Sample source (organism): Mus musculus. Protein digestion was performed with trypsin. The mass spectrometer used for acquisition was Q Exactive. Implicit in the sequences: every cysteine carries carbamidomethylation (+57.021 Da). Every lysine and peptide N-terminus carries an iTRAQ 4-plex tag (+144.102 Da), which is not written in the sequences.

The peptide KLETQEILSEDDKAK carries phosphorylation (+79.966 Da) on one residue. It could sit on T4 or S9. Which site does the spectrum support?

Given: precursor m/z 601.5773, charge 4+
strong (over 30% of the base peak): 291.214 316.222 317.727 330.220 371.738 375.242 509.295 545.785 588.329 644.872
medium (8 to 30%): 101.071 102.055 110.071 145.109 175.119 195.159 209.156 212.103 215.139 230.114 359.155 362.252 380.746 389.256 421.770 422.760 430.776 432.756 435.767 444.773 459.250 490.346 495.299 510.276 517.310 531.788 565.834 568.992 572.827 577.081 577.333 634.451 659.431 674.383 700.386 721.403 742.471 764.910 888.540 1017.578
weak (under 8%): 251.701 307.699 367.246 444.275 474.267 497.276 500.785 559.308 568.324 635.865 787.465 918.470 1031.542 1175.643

The modification must be on S9, not on T4, to fit b5++ at 444.773, b6++ at 509.295 and b6 at 1017.578. The modification is located at S9, i.e. KLETQEILS[Phospho]EDDKAK.

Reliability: 0.99
Identified fragments: 291.214: y1; 362.252: y2; 634.451: y3; 317.727: y3++; 375.242: y4++; 432.756: y5++; 497.276: y6++; 209.156: b1++; 659.431: b3; 330.220: b3++; 380.746: b4++; 888.540: b5; 444.773: b5++; 1017.578: b6; 509.295: b6++; 565.834: b7++; 531.788: y7-H3PO4++; 1175.643: y8-H3PO4; 588.329: y8-H3PO4++; 644.872: y9-H3PO4++; 742.471: b4-H2O; 371.738: b4-H2O++; 435.767: b5-H2O++; 500.785: b6-NH3++; 721.403: b10-H3PO4++; 577.081: parent-H3PO4++++; 212.103: int. TQ-H2O; 230.114: int. TQ; 359.155: int. ETQ; 101.071: Q immonium; 102.055: E immonium; 145.109: intact tag; 577.333: parent-H3PO4++++ isotope